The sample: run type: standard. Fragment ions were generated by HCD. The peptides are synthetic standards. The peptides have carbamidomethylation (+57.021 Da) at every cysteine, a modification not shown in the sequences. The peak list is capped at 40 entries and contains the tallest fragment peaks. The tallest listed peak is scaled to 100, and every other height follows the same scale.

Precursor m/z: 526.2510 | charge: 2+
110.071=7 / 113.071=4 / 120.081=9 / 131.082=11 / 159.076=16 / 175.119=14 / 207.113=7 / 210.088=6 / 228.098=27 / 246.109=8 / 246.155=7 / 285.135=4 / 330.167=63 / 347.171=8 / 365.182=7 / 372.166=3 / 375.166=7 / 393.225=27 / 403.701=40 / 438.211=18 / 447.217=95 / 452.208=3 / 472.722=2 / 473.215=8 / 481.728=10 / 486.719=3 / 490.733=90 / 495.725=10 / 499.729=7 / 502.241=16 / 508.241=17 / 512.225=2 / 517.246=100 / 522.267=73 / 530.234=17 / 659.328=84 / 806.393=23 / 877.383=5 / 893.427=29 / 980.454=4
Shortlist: {"ASSFHEFAR": "99%"}
Calculated monoisotopic mass: 1050.4883 Da; Error: -0.8 ppm; Intensity explained: 91%; Stretches of unproven order: none
Peak assignments:
- 175.119: y1+
- 246.155: y2+
- 393.225: y3+
- 522.267: y4+
- 659.328: y5+
- 330.167: y5++
- 806.393: y6+
- 403.701: y6++
- 893.427: y7+
- 447.217: y7++
- 980.454: y8+
- 490.733: y8++
- 159.076: b2+
- 246.109: b3+
- 530.234: b5+
- 877.383: b8+
- 438.211: y7-H2O++
- 481.728: y8-H2O++
- 228.098: b3-H2O+
- 375.166: b4-H2O+
- 512.225: b5-H2O+
- 131.082: a2+
- 502.241: a5+
- 517.246: precursor-H2O++
- 285.135: internal FH
- 372.166: internal SFH
- 110.071: immonium H
- 120.081: immonium F